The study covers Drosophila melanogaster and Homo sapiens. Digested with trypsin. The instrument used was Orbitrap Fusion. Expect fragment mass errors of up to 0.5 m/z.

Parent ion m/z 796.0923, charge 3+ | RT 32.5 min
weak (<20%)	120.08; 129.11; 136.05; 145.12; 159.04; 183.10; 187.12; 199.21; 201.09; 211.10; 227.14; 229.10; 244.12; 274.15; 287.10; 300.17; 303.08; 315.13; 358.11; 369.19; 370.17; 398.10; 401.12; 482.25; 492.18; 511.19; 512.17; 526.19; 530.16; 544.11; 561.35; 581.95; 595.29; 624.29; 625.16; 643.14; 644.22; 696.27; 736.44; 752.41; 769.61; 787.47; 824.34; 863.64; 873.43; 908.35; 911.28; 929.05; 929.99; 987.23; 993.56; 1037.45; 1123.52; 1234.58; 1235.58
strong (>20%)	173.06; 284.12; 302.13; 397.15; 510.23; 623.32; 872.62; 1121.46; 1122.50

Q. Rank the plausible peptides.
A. TAEVELPGELLIPLSSHYYVR (prob. 0.99)

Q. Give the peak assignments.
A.
y2	274.15
y5++	369.19
y6	824.34
y7	911.28
y9	1121.46
y9++	561.35
y10	1234.58
y15++	872.62
y15+++	581.95
y16++	929.05
y17++	993.56
b2	173.06
b3	302.13
b4	401.12
b4++	201.09
b5	530.16
b6	643.14
b3-H2O	284.12
b9-H2O	908.35
a2	145.12
immonium Y	136.05
y9 iso1	1122.50
y10 iso1	1235.58

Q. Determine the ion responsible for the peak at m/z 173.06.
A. The peak at m/z 173.06 comes from b2, that is, the first 2 residues (TA), charge 1+.

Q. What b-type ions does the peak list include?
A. b2, b3, b4, b5 and b6.

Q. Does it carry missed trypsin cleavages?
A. It has none.

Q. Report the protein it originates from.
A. Transcription-associated protein 1 (Nipped-A, Q8I8U7, Drosophila melanogaster), residues 3404 to 3424.